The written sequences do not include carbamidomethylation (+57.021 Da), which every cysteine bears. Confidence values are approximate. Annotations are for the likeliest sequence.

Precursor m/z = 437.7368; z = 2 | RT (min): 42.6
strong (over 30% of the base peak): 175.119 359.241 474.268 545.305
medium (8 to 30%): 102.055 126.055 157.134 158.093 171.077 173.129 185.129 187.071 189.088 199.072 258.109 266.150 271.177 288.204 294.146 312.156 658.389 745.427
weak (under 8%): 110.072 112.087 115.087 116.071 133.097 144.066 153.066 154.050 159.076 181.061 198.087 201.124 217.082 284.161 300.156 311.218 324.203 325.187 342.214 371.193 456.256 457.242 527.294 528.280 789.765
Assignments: 175.12 is y1 +R, 288.20 is y2 +L, 359.24 is y3 +A, 474.27 is y4 +D, 545.31 is y5 +A, 658.39 is y6 +L, 745.43 is y7 +S, 217.08 is b2 +ES, 158.09 is y1-NH3, 271.18 is y2-NH3, 342.21 is y3-NH3, 456.26 is y4-H2O, 457.24 is y4-NH3, 527.29 is y5-H2O, 528.28 is y5-NH3, 199.07 is b2-H2O, 312.16 is b3-H2O, 102.06 is a1, 189.09 is a2, 157.13 is internal-LA-CO, 159.08 is internal-AD-CO, 173.13 is internal-SL-CO, 185.13 is internal-LA, 187.07 is internal-AD, 201.12 is internal-SL, 258.11 is internal-ADA, 300.16 is internal-LAD, 371.19 is internal-LADA, 112.09 is Imm-R-NH3
Ranking:
#1 ESLADALR (confidence 99%)
Elemental formula: C36H63N11O14; Calculated monoisotopic mass: 873.4556 Da; Intensity explained: 85%; Source protein: 2Fe-2S ferredoxin-type domain-containing protein (HMPREF9195_01262, A0AA87NM43); Protein positions: 22-29; Residues the ladder does not order: none

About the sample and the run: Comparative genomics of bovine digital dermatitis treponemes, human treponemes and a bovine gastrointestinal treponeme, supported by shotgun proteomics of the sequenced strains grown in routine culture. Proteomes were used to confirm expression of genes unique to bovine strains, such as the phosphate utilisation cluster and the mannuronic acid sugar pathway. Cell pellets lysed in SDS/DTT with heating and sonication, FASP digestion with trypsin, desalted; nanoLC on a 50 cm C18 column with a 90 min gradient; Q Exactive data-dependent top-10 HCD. The sample: material: cell pellet. The enzyme used for digestion was trypsin. Data acquired on Q Exactive.